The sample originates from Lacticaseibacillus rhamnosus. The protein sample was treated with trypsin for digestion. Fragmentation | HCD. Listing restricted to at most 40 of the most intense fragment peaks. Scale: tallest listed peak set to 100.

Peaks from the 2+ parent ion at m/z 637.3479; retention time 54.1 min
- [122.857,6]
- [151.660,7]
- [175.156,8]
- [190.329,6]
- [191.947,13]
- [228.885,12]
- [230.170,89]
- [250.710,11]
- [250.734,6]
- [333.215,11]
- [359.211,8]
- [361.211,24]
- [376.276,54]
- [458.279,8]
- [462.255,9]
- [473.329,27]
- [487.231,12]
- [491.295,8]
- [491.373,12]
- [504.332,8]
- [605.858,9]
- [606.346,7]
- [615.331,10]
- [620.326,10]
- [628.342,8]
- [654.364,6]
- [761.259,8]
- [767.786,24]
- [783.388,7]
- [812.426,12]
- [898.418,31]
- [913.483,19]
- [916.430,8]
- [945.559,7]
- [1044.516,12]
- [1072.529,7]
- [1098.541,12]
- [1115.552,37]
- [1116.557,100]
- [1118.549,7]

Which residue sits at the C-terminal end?
Lysine [K].

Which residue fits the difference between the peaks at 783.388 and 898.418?
Taking the difference yields 115.030, in agreement with aspartate (D), residue mass 115.027.

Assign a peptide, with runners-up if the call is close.
[TMT6plex]-MTGTYDK[TMT6plex], probability 0.99

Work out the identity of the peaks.
376.276 y1
491.295 y2
654.364 y3
812.426 y5
913.483 y6
361.211 b1
462.255 b2
620.326 b4
783.388 b5
898.418 b6
333.215 a1
628.342 precursor-H2O^2+
230.170 intact tag